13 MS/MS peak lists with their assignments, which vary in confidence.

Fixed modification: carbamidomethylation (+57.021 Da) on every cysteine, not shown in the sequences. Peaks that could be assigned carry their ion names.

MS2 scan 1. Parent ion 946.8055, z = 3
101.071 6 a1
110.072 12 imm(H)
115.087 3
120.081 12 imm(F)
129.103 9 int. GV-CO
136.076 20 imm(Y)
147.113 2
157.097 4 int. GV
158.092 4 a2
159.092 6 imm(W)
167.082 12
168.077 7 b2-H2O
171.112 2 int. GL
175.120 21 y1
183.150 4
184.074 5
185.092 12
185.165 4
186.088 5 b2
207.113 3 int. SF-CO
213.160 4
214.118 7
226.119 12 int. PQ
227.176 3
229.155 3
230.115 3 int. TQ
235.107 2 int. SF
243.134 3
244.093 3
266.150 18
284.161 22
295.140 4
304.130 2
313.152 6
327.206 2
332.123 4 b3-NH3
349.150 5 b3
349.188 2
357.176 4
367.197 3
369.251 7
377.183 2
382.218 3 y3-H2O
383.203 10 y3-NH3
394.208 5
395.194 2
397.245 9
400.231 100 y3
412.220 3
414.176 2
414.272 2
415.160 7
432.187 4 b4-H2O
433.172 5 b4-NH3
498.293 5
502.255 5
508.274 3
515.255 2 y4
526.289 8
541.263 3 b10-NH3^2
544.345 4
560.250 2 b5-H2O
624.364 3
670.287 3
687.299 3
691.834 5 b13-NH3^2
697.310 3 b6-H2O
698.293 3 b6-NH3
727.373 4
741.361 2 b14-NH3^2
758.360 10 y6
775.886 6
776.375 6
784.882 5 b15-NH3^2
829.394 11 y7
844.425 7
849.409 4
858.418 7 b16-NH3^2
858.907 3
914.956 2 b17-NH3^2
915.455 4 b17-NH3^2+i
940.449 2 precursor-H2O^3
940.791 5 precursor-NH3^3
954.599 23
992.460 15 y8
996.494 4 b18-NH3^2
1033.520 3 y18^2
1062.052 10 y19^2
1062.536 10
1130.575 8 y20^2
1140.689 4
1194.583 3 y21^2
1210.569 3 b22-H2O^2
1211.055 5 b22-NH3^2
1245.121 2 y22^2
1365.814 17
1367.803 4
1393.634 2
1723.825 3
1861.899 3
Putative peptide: QGYTQHGGLRPFGVSFIYAGWDPQR via the M+1 peak 99%
Bonds covered: 12 of 24
Protein: Proteasome subunit alpha type (pca-3, Q7S2D6)
Position in protein: 119-143

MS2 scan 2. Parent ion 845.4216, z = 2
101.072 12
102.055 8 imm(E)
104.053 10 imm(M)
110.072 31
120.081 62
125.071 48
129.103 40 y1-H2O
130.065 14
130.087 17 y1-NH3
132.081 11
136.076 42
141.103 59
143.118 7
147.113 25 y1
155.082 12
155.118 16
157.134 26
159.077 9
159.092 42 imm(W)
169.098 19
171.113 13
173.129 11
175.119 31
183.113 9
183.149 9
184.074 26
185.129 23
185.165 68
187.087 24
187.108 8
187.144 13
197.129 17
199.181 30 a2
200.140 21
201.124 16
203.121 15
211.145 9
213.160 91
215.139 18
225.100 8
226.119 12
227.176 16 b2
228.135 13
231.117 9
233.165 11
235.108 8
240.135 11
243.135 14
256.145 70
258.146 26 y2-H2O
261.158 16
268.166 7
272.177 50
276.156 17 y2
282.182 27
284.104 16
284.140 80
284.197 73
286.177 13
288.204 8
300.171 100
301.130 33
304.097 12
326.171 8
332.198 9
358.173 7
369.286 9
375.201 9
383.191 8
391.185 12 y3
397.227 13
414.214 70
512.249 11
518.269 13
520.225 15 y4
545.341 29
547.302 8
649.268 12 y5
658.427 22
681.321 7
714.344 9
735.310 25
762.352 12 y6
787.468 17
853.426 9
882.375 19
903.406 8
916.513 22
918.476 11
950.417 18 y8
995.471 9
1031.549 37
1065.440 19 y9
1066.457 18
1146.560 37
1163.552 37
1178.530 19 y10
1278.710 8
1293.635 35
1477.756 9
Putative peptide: LLPWLDGMLEEDEK via the M+2 peak 90%
Bonds covered: 10 of 13
Protein: Fructose-bisphosphate aldolase (fba, P53444)
Position in protein: 118-131

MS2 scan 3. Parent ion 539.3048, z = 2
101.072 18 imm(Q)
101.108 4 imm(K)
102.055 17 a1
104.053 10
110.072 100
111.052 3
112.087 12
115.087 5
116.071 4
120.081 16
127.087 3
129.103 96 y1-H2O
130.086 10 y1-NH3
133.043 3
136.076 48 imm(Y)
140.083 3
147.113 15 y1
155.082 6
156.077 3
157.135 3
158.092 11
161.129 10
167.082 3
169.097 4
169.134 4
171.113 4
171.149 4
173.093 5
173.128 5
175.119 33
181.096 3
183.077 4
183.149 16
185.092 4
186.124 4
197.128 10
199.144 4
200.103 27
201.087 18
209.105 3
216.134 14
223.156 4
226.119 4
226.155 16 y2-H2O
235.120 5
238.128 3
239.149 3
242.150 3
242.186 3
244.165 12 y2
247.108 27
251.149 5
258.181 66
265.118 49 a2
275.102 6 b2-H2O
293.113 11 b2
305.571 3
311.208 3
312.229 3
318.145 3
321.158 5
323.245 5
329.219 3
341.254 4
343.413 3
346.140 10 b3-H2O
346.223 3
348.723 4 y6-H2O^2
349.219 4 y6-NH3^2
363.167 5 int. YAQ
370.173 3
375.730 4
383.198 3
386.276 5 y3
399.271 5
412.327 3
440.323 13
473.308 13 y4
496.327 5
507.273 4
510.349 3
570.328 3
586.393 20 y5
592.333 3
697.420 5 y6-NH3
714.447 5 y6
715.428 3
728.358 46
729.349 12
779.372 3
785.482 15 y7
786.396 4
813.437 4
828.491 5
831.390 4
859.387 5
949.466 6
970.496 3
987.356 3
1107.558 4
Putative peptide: EYAQLSK[+14.0157]PK 90%
Precursor error: +7.8 ppm
Bonds covered: 7 of 8
Protein: 60S ribosomal protein L34 (NCU07857, Q7RVY8)
Position in protein: 62-70

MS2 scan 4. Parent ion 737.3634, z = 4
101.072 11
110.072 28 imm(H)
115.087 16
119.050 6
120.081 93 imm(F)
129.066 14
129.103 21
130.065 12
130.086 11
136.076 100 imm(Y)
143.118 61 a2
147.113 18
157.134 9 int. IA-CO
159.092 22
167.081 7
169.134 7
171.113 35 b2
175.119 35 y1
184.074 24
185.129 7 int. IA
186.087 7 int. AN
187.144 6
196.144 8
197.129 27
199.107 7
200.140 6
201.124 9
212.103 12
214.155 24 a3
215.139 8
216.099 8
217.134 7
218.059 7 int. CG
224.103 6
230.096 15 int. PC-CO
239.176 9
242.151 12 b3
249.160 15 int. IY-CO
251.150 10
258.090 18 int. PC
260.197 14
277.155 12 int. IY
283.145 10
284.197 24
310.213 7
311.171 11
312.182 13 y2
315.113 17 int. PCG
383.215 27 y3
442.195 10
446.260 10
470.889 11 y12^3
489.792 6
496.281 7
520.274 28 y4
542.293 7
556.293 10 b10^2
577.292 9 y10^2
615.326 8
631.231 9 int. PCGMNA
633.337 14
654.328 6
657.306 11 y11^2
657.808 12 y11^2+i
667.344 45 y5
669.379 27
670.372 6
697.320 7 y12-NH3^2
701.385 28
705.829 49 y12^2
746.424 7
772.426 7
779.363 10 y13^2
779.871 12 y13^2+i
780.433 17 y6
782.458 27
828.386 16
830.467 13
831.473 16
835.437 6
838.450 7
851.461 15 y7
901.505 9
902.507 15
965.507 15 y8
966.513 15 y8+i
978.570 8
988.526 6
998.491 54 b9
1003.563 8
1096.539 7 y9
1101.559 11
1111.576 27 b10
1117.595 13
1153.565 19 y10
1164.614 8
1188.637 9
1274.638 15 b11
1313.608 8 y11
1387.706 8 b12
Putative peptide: GIANLREEDIYLFPCGMNAIFHAHR via the M+2 peak 99%
Bonds covered: 18 of 24
Protein: Cystathionine gamma-synthase (met-7, P38675)
Position in protein: 284-308

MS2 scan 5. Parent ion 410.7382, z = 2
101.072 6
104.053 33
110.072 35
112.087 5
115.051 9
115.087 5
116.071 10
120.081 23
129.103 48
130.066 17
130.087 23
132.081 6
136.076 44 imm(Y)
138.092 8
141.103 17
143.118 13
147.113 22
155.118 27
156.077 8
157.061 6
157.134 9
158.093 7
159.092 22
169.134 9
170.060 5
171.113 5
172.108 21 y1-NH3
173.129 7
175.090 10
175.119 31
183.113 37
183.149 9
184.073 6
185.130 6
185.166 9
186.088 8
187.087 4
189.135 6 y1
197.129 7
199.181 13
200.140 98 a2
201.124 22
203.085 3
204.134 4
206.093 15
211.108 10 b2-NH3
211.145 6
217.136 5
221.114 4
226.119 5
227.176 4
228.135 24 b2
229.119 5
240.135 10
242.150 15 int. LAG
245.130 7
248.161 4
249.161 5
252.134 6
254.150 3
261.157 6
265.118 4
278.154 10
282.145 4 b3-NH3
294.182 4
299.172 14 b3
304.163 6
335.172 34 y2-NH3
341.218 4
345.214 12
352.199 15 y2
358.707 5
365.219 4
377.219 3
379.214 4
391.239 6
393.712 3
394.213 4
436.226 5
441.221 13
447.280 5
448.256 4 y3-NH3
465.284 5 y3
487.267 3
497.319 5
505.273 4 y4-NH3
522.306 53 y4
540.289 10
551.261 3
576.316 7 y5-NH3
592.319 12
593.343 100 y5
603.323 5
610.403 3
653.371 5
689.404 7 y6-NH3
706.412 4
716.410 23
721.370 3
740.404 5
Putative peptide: NLAGLYR[+14.0157] 80%

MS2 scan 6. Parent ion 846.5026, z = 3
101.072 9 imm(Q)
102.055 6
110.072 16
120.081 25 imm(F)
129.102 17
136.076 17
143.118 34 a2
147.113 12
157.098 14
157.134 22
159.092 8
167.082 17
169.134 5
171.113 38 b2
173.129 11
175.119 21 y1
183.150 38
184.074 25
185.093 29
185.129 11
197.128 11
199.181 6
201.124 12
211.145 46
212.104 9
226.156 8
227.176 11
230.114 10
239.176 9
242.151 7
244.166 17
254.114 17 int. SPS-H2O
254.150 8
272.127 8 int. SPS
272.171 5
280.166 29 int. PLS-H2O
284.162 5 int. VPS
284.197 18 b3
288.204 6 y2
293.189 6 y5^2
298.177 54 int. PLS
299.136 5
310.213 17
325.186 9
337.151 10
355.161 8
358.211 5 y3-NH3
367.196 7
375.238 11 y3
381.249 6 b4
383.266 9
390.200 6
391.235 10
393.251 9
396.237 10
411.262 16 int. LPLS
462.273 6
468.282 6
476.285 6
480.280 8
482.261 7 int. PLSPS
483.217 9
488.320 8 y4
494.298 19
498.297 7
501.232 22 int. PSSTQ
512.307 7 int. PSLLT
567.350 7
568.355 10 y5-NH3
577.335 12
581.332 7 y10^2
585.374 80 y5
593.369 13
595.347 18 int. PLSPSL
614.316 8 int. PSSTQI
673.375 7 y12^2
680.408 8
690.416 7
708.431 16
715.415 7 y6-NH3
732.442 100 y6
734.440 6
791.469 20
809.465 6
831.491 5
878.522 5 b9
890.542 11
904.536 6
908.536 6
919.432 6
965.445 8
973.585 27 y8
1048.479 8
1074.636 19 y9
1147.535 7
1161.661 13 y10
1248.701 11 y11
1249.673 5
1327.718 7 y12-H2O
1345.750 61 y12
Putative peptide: GILPLSPSLLTVPSSTQIFPLSLR via the M+1 peak 99%
Bonds covered: 15 of 23
Protein: Vacuolar protein sorting protein Vps66 (NCU04580, Q1K657)
Position in protein: 194-217

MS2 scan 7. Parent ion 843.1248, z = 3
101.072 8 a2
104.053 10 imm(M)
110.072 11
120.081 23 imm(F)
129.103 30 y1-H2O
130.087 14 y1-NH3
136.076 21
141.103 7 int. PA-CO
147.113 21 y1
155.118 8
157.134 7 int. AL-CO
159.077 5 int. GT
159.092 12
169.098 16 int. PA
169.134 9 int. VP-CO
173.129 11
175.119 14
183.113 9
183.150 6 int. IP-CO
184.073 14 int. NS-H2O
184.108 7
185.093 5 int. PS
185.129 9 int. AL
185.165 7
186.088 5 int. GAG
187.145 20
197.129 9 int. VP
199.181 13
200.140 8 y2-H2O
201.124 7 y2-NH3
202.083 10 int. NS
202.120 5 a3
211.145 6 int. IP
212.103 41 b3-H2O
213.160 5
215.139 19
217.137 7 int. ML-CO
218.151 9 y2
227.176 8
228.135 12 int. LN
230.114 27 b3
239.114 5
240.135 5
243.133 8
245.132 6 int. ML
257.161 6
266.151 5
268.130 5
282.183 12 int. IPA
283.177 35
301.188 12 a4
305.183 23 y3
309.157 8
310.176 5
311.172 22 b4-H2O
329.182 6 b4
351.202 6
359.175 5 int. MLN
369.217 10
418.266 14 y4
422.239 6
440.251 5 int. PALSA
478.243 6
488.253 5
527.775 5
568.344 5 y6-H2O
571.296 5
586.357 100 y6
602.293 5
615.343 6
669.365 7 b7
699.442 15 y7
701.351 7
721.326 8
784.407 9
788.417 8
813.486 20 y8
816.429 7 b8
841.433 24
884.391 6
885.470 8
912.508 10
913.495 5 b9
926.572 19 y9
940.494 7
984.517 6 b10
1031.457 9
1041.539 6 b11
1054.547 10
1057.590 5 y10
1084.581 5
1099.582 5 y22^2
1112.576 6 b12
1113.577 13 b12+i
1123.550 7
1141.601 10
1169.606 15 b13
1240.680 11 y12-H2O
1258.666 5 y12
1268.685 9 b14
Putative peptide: AGTVPSRFPAGAGVNSMLNIPALSAK via the M+1 peak 99%
Bonds covered: 19 of 25
Protein: RNA binding protein Jsn1 (NCU06199, Q7SBC4)
Position in protein: 140-165

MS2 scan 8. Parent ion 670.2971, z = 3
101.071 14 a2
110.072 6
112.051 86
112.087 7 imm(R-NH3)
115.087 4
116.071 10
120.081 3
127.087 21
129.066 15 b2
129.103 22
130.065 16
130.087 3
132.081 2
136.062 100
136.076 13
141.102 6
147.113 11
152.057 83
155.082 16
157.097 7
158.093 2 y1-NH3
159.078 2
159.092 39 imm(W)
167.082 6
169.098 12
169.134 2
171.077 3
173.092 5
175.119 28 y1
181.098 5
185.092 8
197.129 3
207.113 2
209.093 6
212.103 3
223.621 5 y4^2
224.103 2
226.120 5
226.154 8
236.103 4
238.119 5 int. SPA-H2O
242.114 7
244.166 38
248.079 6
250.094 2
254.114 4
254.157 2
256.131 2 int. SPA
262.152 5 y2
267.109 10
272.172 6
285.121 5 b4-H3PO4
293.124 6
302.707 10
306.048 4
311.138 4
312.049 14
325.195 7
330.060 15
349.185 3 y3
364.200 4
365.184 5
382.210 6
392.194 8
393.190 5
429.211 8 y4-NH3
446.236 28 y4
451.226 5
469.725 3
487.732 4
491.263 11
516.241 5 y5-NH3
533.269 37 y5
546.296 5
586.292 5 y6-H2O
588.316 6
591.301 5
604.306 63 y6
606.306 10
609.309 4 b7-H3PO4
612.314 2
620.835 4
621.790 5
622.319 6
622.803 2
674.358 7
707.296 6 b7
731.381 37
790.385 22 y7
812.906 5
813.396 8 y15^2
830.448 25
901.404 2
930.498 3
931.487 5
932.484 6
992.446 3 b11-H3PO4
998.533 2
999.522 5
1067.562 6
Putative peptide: AGS[+79.9663]SPARPN[+0.9840]GNQWASPSSR via the M+1 peak 55% / AGS[+79.9663]SPARPNGN[+0.9840]QWASPSSR via the M+1 peak 25% / AGSS[+79.9663]PARPNGNQWASPSSR via the M+2 peak 5%
Protein: mRNA export factor GLE1 (gle-1, Q1K841)
Position in protein: 2-20

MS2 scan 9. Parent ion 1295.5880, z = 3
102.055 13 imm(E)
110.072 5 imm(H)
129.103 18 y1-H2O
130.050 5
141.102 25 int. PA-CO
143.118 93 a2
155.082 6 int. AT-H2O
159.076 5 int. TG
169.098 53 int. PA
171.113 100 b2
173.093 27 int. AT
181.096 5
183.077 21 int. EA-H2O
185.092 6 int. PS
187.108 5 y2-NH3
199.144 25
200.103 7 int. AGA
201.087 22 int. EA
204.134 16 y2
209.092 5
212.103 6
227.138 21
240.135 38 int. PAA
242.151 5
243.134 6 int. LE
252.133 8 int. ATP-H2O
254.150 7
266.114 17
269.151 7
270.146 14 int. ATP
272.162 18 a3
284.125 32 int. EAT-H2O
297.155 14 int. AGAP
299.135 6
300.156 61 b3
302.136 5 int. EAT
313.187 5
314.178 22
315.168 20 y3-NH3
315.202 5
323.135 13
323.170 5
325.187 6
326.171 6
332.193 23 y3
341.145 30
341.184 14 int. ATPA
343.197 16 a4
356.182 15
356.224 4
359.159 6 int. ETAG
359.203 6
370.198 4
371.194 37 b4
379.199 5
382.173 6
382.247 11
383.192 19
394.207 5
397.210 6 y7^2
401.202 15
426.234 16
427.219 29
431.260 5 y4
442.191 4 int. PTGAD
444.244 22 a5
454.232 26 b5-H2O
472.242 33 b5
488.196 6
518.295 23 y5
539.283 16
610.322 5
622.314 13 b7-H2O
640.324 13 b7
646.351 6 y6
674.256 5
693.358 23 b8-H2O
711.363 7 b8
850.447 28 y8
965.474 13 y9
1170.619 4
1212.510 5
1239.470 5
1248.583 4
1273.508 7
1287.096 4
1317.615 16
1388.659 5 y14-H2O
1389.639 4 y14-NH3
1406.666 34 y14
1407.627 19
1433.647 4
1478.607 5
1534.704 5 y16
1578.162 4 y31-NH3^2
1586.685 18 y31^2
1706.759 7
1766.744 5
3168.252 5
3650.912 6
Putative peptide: GLEATPAAPSN[+0.9840]TQSWADDHPETAGAPTGADDGFQSVQGK via the M+2 peak 60% / GLEATPAAPSNTQ[+0.9840]SWADDHPETAGAPTGADDGFQSVQGK via the M+2 peak 15% / GLEATPAAPSNTQSWADDHPETAGAPTGADDGFQSVQGK via the M+3 peak 10%
Protein: YAG7-like dimerisation domain-containing protein (NCU03399, Q7RY12)
Position in protein: 386-424

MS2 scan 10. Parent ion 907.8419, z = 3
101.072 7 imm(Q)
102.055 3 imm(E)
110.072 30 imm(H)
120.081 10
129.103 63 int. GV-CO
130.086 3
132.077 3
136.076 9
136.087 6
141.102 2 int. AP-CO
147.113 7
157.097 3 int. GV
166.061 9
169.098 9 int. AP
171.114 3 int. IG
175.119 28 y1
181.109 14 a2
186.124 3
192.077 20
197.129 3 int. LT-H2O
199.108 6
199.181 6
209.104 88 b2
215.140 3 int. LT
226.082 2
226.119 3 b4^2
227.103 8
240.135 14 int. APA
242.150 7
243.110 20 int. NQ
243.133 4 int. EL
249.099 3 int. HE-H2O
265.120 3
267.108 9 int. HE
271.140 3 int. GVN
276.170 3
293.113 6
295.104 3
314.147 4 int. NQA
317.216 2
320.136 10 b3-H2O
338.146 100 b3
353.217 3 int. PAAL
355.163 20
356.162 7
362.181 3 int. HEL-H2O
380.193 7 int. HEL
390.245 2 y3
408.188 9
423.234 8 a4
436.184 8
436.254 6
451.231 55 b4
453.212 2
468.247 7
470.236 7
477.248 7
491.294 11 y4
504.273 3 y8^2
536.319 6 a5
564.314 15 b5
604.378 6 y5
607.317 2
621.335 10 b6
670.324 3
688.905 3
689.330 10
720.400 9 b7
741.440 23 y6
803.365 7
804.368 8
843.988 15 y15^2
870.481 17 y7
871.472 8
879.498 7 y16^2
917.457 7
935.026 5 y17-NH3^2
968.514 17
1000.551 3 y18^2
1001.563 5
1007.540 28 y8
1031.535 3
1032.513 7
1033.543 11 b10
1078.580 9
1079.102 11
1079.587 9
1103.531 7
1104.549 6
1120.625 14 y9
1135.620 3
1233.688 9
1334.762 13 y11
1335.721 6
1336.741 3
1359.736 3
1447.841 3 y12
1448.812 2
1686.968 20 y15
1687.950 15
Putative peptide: AHELIGVNQAPAALTLLHEHITSKR via the M+2 peak 99%
Bonds covered: 18 of 24
Protein: Eukaryotic translation initiation factor 3 subunit A (eif3a, Q7RWT1)
Position in protein: 16-40

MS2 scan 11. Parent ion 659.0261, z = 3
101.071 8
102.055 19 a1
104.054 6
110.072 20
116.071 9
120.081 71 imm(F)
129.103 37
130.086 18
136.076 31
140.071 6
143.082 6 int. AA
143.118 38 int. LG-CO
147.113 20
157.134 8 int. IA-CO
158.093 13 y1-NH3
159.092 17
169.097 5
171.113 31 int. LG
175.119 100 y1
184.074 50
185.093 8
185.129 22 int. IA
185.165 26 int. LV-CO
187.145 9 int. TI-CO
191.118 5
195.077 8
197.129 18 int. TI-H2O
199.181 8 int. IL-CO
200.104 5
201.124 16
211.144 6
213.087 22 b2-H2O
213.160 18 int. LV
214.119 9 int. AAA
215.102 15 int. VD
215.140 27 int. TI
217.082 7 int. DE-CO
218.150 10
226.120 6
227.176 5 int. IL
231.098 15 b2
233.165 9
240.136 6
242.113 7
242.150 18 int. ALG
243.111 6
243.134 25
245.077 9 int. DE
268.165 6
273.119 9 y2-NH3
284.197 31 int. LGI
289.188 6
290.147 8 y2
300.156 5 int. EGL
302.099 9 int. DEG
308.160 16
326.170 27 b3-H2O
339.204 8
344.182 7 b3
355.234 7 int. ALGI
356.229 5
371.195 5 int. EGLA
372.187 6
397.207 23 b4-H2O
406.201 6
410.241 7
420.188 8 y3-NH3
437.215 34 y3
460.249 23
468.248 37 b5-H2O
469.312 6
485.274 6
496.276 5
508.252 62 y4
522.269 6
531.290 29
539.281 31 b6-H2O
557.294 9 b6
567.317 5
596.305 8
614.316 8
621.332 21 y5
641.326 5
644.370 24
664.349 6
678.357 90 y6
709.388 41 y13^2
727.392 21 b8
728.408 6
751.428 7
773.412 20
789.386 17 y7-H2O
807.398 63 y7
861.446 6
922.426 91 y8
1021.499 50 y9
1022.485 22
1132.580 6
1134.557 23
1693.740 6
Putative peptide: ETIAAALGILVDEGLAFDR via the M+1 peak 98%
Bonds covered: 13 of 18
Protein: NCA2-domain-containing protein (NCU06403, Q7S9E4)
Position in protein: 251-269

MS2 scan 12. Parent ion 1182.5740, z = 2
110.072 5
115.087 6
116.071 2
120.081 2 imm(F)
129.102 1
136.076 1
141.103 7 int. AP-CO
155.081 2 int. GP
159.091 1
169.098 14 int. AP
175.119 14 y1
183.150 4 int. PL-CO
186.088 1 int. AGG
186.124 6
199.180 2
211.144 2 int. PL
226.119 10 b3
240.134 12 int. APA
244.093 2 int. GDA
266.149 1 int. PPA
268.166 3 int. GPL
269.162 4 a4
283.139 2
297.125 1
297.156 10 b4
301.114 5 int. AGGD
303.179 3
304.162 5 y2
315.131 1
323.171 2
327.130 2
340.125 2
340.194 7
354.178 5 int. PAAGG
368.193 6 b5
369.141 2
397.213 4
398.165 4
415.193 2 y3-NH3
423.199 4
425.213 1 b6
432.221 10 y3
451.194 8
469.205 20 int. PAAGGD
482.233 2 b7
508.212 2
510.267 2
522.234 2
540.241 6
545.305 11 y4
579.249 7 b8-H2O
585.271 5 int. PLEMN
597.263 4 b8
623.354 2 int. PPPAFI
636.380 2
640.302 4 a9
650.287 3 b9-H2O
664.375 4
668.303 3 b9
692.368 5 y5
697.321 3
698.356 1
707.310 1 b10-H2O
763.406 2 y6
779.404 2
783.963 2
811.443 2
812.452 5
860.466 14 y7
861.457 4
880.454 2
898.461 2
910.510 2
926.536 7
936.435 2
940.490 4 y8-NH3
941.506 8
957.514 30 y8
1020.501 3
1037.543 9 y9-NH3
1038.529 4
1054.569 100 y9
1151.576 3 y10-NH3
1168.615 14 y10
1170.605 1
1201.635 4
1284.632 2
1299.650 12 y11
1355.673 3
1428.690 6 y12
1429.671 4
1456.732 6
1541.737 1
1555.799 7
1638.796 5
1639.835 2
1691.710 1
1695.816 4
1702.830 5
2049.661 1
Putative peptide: GAPAAGGDAGPLEMNPPPAFIQER via the M+1 peak 99%
Bonds covered: 19 of 23
Protein: threonine--tRNA ligase (NCU02380, V5IKE8)
Position in protein: 33-56

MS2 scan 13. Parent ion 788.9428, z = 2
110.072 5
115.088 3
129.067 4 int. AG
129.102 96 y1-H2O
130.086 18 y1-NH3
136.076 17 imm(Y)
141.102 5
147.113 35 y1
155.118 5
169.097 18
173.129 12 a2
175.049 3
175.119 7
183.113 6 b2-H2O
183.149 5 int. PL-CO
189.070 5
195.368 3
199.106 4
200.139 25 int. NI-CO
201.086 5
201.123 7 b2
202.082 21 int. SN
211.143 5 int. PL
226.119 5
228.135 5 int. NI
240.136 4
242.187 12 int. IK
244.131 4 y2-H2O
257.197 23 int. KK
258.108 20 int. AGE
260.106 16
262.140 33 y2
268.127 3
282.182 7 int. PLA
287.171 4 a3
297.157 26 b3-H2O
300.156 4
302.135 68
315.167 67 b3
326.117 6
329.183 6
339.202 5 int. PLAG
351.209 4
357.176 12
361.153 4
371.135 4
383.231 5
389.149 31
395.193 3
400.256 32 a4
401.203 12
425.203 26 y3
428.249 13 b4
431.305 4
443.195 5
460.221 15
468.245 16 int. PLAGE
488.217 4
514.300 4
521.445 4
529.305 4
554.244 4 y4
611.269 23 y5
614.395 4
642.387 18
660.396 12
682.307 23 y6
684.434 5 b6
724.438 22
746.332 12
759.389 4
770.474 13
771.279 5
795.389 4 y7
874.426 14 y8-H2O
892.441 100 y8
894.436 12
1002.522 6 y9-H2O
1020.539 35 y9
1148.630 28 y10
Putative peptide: LSNIKKPLAGEYDK via the M+1 peak 99%
Bonds covered: 12 of 13
Protein: glucokinase (NCU00575, Q7SF75)
Position in protein: 485-498

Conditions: Species sampled: Neurospora crassa. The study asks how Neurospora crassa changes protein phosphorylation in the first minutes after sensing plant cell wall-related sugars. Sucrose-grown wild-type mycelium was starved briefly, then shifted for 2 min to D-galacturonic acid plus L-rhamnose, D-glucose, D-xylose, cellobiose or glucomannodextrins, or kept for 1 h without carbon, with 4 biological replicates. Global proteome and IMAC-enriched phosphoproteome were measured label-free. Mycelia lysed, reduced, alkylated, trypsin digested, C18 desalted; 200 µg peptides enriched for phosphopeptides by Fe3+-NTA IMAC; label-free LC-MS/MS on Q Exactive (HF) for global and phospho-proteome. Digested with trypsin.